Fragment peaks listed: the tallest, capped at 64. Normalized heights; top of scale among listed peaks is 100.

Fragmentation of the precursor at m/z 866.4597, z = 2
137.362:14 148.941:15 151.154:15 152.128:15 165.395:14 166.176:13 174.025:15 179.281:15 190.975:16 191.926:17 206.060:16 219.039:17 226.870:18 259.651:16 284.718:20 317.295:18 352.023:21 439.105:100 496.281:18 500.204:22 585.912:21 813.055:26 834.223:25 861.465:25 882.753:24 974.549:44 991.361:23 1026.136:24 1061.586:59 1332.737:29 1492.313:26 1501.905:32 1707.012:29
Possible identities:
* VGDAGSALSLTLSGLNEK, probability 0.60
* something unlisted, probability 0.40
Annotation:
861.465	y8
974.549	y9
1061.586	y10
1332.737	y13

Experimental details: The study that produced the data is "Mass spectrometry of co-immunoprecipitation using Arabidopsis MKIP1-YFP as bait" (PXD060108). Source species: Arabidopsis thaliana. Sample details: strain: Col-0; extract: anti-YFP co-immunoprecipitate. Protein cleavage by trypsin. What were the spectra measured on? Q Exactive. The software merged each recognised isotope cluster into one peak at charge 1.